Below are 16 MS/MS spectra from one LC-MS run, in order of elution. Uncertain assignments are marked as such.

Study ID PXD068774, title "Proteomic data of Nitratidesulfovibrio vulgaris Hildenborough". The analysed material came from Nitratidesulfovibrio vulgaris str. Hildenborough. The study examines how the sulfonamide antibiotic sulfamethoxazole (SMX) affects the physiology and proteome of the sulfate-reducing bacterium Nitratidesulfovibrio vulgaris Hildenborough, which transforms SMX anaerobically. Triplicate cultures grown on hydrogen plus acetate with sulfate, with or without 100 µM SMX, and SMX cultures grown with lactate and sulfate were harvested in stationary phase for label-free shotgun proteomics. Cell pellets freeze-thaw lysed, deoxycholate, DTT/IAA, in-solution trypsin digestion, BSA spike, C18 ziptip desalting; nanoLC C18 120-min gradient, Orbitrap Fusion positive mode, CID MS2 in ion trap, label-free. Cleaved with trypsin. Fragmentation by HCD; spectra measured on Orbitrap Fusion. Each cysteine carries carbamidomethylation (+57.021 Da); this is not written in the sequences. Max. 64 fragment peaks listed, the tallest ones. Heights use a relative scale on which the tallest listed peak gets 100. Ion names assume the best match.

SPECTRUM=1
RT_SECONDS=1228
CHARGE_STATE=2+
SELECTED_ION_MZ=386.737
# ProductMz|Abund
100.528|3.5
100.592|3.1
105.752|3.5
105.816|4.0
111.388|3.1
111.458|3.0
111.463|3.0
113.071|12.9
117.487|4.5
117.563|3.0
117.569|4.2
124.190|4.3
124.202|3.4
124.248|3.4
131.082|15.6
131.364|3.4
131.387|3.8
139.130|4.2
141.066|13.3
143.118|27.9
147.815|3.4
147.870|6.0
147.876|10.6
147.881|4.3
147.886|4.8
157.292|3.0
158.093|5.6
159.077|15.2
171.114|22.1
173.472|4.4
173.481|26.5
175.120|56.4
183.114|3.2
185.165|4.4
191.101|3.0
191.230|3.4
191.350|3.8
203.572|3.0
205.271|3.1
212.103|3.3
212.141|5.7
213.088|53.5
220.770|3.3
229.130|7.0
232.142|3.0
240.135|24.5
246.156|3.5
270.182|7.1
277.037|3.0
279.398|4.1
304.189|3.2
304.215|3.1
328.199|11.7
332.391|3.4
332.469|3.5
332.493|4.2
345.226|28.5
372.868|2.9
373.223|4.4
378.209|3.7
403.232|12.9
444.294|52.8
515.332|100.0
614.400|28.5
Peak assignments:
- y1 +R, 175.120
- y2 +A, 246.156
- y3 +V, 345.226
- y4 +V, 444.294
- y5 +A, 515.332
- y6 +V, 614.400
- b2 +GT, 159.077
- y1-NH3, 158.093
- y2-NH3, 229.130
- y3-NH3, 328.199
- b2-H2O, 141.066
- b3-H2O, 240.135
- a2, 131.082
- internal VA-CO, 143.118
- internal VA, 171.114
- internal VAV, 270.182
Hits:
* GTVAVVAR: almost certain, 99%
Explained intensity: 60%
Protein match: YheO domain protein (DVU_2206, Q729Z1)
Observed mass: 771.459 Da

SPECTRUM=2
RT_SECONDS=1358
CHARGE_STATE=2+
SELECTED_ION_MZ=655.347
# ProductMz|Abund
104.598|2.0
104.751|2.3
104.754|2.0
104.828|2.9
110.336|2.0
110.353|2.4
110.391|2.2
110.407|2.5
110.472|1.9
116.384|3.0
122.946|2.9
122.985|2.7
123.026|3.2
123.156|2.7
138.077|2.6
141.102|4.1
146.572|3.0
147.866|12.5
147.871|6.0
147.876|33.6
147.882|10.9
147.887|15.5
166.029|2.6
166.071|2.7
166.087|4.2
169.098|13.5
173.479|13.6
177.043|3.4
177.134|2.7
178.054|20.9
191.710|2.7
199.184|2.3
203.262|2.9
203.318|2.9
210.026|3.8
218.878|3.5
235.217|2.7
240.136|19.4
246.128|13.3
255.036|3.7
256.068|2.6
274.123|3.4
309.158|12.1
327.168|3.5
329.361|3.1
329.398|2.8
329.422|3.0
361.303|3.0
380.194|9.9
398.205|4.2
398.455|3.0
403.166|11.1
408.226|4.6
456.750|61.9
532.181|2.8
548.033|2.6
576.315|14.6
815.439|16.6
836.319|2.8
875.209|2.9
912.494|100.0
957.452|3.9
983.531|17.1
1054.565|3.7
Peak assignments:
- y8, 815.439
- y8++, 408.226
- y9 +P, 912.494
- y9++, 456.750
- y10 +A, 983.531
- y11 +A, 1054.565
- y12++ +P, 576.315
- b4, 327.168
- b5 +A, 398.205
- b4-H2O, 309.158
- b5-H2O, 380.194
- internal AP-CO, 141.102
- internal AP, 169.098
- internal APA, 240.136
Hits:
* SAPAAPPQSTLGGR: highly likely, 90%
Explained intensity: 53%
Protein match: Transcriptional regulatory protein (DVU_1063, Q72D66)
Observed mass: 1308.679 Da

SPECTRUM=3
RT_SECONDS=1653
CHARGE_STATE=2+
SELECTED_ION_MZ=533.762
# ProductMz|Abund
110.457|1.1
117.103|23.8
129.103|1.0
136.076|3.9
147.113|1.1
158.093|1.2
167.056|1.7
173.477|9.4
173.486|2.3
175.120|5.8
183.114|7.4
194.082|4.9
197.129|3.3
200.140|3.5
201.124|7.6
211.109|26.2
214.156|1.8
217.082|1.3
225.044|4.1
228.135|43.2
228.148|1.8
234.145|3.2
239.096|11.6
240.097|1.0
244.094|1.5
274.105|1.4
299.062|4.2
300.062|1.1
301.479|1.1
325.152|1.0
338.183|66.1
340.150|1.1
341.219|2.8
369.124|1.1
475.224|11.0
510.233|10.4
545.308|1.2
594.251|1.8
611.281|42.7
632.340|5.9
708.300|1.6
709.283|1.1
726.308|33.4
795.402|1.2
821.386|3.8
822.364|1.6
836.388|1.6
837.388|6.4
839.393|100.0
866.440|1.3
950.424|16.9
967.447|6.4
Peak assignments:
- y1 +R, 175.120
- y2 +Y, 338.183
- y4 +GD, 510.233
- y5 +T, 611.281
- y6 +D, 726.308
- y7 +L, 839.393
- y8 +Q, 967.447
- b2 +VQ, 228.135
- b3 +L, 341.219
- y1-NH3, 158.093
- y5-NH3, 594.251
- y6-H2O, 708.300
- y6-NH3, 709.283
- y7-H2O, 821.386
- y7-NH3, 822.364
- y8-NH3, 950.424
- y8-H2O++, 475.224
- b2-NH3, 211.109
- a2, 200.140
- internal DT, 217.082
- internal DTG, 274.105
- Imm-Y, 136.076
Hits:
* VQLDTGDYR: almost certain, 99%
Explained intensity: 77%
Protein match: RNA-binding protein KhpB (khpB, Q72D52)
Observed mass: 1065.509 Da

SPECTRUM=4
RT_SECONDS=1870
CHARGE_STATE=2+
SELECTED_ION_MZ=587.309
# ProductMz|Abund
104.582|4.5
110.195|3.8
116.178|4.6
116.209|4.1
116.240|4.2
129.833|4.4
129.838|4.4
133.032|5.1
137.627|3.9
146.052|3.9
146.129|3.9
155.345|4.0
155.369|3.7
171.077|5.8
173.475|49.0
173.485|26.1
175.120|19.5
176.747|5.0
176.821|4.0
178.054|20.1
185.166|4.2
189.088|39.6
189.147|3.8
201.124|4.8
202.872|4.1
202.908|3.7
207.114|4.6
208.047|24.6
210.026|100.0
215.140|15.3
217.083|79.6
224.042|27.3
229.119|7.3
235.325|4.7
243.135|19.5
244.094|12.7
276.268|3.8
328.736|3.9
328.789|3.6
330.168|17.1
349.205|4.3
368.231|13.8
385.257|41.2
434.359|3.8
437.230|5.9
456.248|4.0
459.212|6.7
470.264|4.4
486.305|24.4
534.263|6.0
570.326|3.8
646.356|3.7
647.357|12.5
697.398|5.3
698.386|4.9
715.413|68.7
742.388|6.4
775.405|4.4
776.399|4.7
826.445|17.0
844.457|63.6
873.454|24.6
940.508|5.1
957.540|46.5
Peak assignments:
- y1 +R, 175.120
- y3 +PL, 385.257
- y4 +T, 486.305
- y6 +QT, 715.413
- y7 +E, 844.457
- y8 +L, 957.540
- b2 +SE, 217.083
- b3 +L, 330.168
- b4 +E, 459.212
- y3-NH3, 368.231
- y5-NH3, 570.326
- y6-H2O, 697.398
- y6-NH3, 698.386
- y6-H2O++, 349.205
- y7-H2O, 826.445
- y8-NH3, 940.508
- y8-H2O++, 470.264
- a2, 189.088
- internal EL-CO, 215.140
- internal EL, 243.135
Hits:
* SELEQTTPLR: almost certain, 99%
Explained intensity: 52%
Protein match: Site-specific recombinase, phage integrase family (DVU_2828, Q727M7)
Observed mass: 1172.603 Da

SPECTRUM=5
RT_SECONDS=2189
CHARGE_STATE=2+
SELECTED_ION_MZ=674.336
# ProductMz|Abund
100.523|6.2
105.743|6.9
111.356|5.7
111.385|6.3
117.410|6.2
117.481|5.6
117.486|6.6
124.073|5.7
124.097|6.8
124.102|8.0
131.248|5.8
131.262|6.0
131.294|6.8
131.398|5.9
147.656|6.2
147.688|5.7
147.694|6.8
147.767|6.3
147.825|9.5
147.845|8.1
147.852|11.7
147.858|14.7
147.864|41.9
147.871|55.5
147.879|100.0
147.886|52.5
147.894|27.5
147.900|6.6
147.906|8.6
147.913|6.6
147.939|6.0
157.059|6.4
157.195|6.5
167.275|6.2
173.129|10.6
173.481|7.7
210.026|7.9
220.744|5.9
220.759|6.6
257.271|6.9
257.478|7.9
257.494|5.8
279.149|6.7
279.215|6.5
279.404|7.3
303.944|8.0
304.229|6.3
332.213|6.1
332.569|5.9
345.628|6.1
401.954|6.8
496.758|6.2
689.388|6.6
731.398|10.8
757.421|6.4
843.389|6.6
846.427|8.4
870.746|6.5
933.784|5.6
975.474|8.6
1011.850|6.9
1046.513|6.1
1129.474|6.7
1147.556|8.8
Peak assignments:
- y7, 731.398
- y8 +D, 846.427
- y9 +E, 975.474
- y10 +A, 1046.513
- y11 +T, 1147.556
- a2, 173.129
Hits:
* VTTAEDGLDGLEK: highly likely, 90%
Explained intensity: 8%
Protein match: Chemotaxis protein CheY (cheY-2, Q72AC4)
Observed mass: 1346.657 Da

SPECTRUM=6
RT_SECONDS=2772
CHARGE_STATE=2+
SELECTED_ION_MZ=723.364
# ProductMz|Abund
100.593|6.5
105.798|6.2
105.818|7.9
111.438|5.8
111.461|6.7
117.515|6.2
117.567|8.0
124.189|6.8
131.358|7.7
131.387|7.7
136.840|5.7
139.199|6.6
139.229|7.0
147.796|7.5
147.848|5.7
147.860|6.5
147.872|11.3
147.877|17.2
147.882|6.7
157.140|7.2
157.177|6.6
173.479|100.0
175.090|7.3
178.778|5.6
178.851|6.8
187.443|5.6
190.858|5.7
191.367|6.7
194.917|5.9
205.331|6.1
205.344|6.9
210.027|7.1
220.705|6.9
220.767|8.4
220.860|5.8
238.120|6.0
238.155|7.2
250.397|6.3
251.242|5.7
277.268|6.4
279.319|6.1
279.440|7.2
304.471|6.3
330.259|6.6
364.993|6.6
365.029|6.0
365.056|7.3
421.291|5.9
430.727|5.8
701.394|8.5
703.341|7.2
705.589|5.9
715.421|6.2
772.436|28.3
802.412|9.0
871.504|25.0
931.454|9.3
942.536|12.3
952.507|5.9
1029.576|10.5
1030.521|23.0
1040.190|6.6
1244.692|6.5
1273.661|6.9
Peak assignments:
- y6, 703.341
- y7 +V, 802.412
- y8 +E, 931.454
- y9 +V, 1030.521
Hits:
* ATSGVVEVALDNDR: highly likely, 90%
Explained intensity: 8%
Protein match: HAMP domain protein (DVU_1562, Q72BS2)
Observed mass: 1444.713 Da

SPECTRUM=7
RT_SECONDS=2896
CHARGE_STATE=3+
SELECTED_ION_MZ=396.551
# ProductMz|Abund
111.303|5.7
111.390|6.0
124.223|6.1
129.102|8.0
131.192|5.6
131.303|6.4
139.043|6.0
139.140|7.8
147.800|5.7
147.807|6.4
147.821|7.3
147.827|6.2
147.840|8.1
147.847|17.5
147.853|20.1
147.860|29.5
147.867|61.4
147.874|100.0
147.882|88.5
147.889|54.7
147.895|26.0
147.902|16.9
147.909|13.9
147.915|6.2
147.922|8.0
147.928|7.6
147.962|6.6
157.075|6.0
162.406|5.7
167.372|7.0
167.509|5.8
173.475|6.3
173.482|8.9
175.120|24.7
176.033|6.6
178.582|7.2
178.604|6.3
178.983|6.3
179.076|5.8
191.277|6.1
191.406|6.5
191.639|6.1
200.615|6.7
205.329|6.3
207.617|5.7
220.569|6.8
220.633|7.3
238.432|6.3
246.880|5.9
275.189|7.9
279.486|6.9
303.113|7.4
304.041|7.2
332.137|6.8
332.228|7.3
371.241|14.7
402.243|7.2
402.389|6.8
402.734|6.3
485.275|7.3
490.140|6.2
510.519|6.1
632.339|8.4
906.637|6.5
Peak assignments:
- y1 +R, 175.120
- y3 +LN, 402.243
- y5 +ET, 632.339
- b4, 485.275
Hits:
* KENIAETLNR: highly likely, 90%
Explained intensity: 6%
Protein match: Heterodisulfide reductase, iron-sulfur-binding subunit, putative (DVU_0849, Q72DT0)
Observed mass: 1186.631 Da

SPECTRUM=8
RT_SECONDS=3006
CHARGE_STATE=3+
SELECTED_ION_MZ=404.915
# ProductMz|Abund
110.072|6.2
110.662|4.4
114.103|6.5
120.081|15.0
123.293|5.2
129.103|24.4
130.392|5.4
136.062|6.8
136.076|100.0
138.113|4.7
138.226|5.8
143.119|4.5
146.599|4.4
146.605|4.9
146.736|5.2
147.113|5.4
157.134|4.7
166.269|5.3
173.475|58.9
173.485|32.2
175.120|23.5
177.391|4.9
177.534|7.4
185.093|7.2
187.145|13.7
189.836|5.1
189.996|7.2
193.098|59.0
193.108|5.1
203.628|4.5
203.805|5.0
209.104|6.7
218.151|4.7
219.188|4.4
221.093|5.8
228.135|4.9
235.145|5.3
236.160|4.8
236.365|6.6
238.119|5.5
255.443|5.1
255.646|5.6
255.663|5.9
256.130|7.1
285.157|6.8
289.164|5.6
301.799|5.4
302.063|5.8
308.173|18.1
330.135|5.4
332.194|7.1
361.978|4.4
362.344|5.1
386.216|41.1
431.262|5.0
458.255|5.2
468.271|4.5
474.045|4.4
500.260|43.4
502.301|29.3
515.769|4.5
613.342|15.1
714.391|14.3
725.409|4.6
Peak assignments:
- y1 +K, 147.113
- y2 +A, 218.151
- y3 +N, 332.194
- y4 +V, 431.262
- y5 +A, 502.301
- y1-H2O, 129.103
Hits:
* IKPSATLAVNAK: highly likely, 90%
Explained intensity: 10%
Protein match: Aminotransferase (aspB, Q725H3)
Observed mass: 1211.723 Da

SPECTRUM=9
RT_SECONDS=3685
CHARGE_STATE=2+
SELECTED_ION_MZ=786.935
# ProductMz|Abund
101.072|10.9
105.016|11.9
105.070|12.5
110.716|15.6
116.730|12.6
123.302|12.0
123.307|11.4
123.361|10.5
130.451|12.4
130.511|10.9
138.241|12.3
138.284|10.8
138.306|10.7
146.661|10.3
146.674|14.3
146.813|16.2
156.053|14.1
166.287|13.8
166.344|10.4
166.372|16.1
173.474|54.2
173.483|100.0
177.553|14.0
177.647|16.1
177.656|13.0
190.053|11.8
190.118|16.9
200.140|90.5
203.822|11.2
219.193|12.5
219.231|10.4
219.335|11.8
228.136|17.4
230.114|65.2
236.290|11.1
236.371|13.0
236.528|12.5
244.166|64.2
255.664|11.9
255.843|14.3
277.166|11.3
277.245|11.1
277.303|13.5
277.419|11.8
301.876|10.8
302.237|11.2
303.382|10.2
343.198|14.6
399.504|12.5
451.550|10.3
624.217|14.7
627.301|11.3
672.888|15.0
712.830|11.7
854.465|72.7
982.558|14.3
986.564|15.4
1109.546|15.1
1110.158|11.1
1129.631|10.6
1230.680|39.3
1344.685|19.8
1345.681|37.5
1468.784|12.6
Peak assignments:
- y2 +PK, 244.166
- y8, 854.465
- y9 +K, 982.558
- y11 +TF, 1230.680
- b2 +TQ, 230.114
- b3 +I, 343.198
- b10, 1129.631
- y6-NH3, 627.301
- Imm-Q, 101.072
Hits:
* TQITFKPIEAEAPK: highly likely, 90%
Explained intensity: 24%
Protein match: Lipoprotein, putative (DVU_1537, Q72BU7)
Observed mass: 1571.855 Da

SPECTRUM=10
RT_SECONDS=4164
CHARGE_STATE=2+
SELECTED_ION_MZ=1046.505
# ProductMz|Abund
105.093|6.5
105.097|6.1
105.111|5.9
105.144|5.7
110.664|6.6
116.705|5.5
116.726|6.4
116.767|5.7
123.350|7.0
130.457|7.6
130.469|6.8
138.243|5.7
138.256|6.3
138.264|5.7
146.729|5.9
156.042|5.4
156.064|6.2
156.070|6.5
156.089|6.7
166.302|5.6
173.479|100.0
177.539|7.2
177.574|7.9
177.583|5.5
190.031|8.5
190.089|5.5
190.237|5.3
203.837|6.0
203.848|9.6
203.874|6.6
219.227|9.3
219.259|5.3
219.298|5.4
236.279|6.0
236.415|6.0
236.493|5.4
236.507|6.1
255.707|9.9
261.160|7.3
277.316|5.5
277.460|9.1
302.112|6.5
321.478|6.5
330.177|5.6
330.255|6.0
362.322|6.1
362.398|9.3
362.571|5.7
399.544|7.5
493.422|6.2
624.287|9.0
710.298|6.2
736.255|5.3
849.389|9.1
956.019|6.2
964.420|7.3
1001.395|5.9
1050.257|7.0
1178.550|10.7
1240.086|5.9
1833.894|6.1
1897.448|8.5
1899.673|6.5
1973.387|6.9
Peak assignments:
- y7, 849.389
- y8 +D, 964.420
- y10 +TI, 1178.550
- b2 +LF, 261.160
Hits:
* LFVDGPEGVTIDQCAEVSR: about even, 60%
Observed mass: 2090.995 Da

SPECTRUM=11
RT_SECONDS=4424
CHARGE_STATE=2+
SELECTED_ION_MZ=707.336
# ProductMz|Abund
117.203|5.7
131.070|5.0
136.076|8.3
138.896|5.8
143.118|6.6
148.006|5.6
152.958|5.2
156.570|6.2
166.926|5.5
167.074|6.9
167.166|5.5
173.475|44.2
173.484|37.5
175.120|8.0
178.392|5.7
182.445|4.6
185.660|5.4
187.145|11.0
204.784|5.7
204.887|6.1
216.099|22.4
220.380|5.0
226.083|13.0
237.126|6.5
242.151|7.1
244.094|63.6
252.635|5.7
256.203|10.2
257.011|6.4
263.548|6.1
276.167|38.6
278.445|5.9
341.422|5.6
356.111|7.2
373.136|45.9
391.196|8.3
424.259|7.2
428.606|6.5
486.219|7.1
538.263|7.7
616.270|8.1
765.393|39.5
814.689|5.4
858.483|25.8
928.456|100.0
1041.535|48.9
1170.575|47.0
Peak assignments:
- y1 +R, 175.120
- y2 +T, 276.167
- y3 +D, 391.196
- y4 +F, 538.263
- y6 +NI, 765.393
- y7 +Y, 928.456
- y8 +I, 1041.535
- y9 +E, 1170.575
- b2 +NE, 244.094
- b3 +E, 373.136
- b4 +I, 486.219
- b2-H2O, 226.083
- b3-NH3, 356.111
- a2, 216.099
- Imm-Y, 136.076
Hits:
* NEEIYNIFDTR: almost certain, 99%
Explained intensity: 62%
Protein match: HMGL-like domain protein (DVU_0398, Q72F17)
Observed mass: 1412.657 Da

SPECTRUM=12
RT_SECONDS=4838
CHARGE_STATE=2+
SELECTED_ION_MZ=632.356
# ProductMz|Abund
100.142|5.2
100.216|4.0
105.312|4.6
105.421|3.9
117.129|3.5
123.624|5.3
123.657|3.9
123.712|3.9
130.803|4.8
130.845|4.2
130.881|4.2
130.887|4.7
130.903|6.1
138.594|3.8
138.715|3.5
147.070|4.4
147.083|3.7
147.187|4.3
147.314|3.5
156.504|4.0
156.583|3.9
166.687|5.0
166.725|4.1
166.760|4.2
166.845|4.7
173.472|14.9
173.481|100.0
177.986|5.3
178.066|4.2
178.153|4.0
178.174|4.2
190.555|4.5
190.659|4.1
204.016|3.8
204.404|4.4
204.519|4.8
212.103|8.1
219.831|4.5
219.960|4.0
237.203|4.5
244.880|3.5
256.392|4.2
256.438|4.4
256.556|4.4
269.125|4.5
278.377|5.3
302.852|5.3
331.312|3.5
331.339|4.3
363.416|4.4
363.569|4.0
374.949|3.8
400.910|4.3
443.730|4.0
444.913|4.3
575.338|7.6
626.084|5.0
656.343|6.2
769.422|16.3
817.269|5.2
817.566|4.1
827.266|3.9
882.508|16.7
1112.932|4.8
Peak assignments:
- y6, 656.343
- y7 +I, 769.422
- y8 +L, 882.508
- y11++ +PGI, 575.338
- b2 +NP, 212.103
- b3 +G, 269.125
Hits:
* NPGILISGHDLK: highly likely, 90%
Explained intensity: 14%
Protein match: Hydroxylamine reductase (hcp, P31101)
Observed mass: 1262.697 Da

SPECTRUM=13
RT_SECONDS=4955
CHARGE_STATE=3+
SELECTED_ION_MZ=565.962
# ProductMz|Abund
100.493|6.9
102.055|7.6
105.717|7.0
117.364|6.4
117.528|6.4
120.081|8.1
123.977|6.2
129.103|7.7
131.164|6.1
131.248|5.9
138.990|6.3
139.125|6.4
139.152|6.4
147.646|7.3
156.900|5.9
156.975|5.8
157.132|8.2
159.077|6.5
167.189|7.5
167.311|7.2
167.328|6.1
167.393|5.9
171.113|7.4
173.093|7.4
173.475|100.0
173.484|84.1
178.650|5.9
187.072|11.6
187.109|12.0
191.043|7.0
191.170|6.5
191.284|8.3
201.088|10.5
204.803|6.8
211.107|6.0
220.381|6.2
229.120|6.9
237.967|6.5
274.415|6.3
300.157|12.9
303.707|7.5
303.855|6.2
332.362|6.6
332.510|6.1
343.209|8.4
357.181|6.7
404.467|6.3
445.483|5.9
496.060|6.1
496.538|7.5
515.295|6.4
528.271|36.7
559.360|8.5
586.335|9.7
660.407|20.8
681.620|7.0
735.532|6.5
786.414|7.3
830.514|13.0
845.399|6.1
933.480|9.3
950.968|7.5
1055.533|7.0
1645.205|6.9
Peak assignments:
- y3 +PAR, 343.209
- y7, 845.399
- y9 +PL, 1055.533
- b2 +GE, 187.072
- b3 +L, 300.157
- b5 +VE, 528.271
- a2, 159.077
- Imm-E, 102.055
Hits:
* GELVEIPLSDYHPAR: highly likely, 90%
Explained intensity: 14%
Protein match: Transcriptional regulator, LysR family (DVU_1331, Q72CF2)
Observed mass: 1694.864 Da

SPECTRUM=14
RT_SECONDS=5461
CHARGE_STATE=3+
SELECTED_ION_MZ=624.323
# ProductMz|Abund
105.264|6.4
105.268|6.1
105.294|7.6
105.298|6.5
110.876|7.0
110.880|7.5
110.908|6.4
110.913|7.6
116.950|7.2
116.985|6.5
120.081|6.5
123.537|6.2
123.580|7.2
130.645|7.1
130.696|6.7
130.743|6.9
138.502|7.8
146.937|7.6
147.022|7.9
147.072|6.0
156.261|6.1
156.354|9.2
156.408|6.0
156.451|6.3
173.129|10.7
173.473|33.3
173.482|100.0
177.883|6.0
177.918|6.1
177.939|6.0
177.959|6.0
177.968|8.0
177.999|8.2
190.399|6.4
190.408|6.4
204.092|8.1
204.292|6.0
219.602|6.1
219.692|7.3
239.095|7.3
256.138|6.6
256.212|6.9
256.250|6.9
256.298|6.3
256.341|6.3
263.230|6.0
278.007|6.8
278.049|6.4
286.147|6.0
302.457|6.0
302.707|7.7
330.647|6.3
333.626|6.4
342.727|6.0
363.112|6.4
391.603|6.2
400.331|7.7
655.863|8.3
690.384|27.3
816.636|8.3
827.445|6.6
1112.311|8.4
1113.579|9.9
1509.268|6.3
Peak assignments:
- y6, 690.384
- y7 +H, 827.445
- y12++, 655.863
- a2, 173.129
- Imm-F, 120.081
Hits:
* VTGSSEVVGDIHPEFLGK: about even, 60%
Observed mass: 1869.947 Da

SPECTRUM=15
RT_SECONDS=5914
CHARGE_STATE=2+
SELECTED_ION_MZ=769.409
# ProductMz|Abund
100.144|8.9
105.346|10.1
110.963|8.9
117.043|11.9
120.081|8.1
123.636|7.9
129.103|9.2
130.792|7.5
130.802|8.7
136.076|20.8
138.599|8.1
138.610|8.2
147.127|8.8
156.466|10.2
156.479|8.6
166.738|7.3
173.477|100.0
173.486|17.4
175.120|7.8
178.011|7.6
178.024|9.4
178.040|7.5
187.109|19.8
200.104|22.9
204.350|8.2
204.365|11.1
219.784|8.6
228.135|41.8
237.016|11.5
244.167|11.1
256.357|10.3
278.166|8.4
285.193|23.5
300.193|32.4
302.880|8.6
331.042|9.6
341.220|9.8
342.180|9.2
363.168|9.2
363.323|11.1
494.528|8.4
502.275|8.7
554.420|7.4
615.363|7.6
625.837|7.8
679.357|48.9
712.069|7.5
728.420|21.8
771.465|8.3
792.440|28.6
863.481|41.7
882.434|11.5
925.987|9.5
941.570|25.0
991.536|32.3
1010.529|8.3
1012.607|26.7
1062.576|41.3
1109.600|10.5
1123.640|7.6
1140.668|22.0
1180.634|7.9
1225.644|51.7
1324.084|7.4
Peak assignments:
- y1 +R, 175.120
- y7, 679.357
- y8 +L, 792.440
- y9 +A, 863.481
- y10 +Q, 991.536
- y11 +A, 1062.576
- y12 +Y, 1225.644
- b3 +AAG, 200.104
- internal YAQ, 363.168
- Imm-F, 120.081
- Imm-Y, 136.076
Hits:
* AAGIYAQALGAFTGAR: almost certain, 99%
Explained intensity: 30%
Protein match: Oxidoreductase, FAD/iron-sulfur cluster-binding domain protein (DVU_3071, Q726N5)
Observed mass: 1536.803 Da
Likely interfering peptide: SVLVQAGILSVDLPK, charge 2, m/z 769.96; its peaks: b2 187.109, y2 244.167, b3 300.193, y7 771.465, y9 941.570, y10 1012.607, y11 1140.668

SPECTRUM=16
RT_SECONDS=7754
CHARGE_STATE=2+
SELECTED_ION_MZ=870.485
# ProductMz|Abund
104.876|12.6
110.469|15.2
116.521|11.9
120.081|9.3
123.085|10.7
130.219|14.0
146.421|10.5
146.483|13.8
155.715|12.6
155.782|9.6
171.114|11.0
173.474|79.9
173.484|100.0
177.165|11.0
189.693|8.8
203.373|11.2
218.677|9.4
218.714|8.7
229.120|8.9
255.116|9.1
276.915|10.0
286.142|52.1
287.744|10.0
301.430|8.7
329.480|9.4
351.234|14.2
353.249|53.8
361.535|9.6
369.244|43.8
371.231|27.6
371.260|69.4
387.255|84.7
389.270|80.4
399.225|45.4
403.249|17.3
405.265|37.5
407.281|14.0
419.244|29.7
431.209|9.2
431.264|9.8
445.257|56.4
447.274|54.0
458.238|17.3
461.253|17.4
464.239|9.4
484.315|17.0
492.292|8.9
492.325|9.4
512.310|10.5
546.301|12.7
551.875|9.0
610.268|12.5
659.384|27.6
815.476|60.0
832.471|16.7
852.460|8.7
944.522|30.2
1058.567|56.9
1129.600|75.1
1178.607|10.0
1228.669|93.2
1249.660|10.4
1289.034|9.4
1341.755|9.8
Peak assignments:
- y5, 546.301
- y6 +L, 659.384
- y8 +GV, 815.476
- y9 +E, 944.522
- y10 +N, 1058.567
- y11 +A, 1129.600
- y12 +V, 1228.669
- y13 +I, 1341.755
- b2 +GL, 171.114
- b3 +D, 286.142
- b4 +L, 399.225
- b5 +I, 512.310
- a4, 371.231
- a5, 484.315
Hits:
* GLDLIVANEGVLSVNAR: almost certain, 99%
Explained intensity: 32%
Protein match: Lipoprotein, putative (DVU_1537, Q72BU7)
Observed mass: 1738.955 Da